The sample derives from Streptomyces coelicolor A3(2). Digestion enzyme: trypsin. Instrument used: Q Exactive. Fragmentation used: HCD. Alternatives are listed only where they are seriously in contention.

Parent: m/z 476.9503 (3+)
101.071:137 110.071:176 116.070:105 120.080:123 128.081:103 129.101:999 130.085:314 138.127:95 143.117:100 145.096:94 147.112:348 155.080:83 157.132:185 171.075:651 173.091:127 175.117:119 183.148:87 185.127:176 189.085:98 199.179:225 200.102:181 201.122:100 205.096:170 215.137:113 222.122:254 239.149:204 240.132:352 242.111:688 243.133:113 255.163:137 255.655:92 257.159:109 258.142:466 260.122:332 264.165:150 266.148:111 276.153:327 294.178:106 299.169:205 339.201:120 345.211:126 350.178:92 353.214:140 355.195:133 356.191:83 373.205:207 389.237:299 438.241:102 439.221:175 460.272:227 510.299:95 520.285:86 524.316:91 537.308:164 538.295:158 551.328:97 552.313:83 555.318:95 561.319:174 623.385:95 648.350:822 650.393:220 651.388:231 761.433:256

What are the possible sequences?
{"QKQAVLISTALEK": "secure"}

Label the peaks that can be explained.
a1	101.071
b2-18^2	120.080
y1-18	129.101
y1-17	130.085
int. TA-28	145.096
y1	147.112
int. TA-18	155.080
int. AL-28	157.132
int. ST-18	171.075
int. TA	173.091
int. AL	185.127
int. ST	189.085
int. QA	200.102
int. IS	201.122
int. LE-28	215.137
b2-18	239.149
b2-17	240.132
int. STA-18	242.111
int. LE	243.133
b2	257.159
y2-18	258.142
int. STA	260.122
y2	276.153
int. QAV	299.169
int. ISTA	373.205
y3	389.237
b4-18	438.241
b4-17	439.221
y4	460.272
b5-18	537.308
b5-17	538.295
b5	555.318
y5	561.319
y6	648.350
b6-18	650.393
y7	761.433

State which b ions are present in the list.
b2 and b5.

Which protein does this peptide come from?
BldKB, putative ABC transport system lipoprotein (bldKB, Q93IU2), residues 449 to 461.